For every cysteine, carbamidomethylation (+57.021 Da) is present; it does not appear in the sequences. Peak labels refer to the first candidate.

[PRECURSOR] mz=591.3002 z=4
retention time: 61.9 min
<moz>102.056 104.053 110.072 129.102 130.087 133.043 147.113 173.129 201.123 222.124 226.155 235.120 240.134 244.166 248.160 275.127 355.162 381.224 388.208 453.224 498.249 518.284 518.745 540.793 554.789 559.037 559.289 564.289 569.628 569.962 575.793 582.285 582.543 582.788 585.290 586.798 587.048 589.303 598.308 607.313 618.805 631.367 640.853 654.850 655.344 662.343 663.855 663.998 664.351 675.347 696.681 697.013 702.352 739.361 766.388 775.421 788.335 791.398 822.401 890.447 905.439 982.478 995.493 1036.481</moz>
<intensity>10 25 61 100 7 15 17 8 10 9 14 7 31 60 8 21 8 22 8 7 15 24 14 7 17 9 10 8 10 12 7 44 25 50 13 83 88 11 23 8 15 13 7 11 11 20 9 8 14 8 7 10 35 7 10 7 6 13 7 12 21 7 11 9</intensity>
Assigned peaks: y1 at 147.113, y2 at 244.166, y3 at 381.224, y4 at 518.284, y5 at 631.367, y6 at 791.398, y7 at 905.439, y7^2 at 453.224, y8 at 1036.481, y8^2 at 518.745, y10^2 at 618.805, y11^2 at 675.347, y17^3 at 702.352, y18^4 at 559.037, b10^2 at 607.313, b11^2 at 663.855, b18^3 at 739.361, y1-H2O at 129.102, y1-NH3 at 130.087, y2-H2O at 226.155, b2-H2O at 240.134, b3-H2O at 355.162, b5-H2O at 582.285, b8-H2O^2 at 498.249, b9-H2O^2 at 554.789, b10-H2O^2 at 598.308, b11-H2O^2 at 654.850, b11-NH3^2 at 655.344, b16-H2O^2 at 982.478, a1 at 102.056, p-H2O^4 at 586.798, p-NH3^4 at 587.048, internal IS-CO at 173.129, internal IS at 201.123, internal HP at 235.120, internal HH at 275.127, internal LHH at 388.208, imm(M) at 104.053, imm(H) at 110.072, imm(C(cam)) at 133.043, y18^4 13C at 559.289, b11^2 13C at 664.351
Matches:
* EKDNIRQEISIMNCLHHPK [0.99]
Explained intensity: 78%
Protein match: Myosin light chain kinase, smooth muscle (Mylk, Q6PDN3)
Protein positions: 1524-1542
Order taken from the database: D3-E8

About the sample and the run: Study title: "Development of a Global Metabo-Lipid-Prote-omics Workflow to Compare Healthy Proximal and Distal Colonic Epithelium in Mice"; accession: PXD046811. Organism: Mus musculus. Experimental condition: genotype: wild type; health: healthy. Digestion of the proteins employed trypsin. Instrument = Q Exactive HF-X; fragmentation = HCD.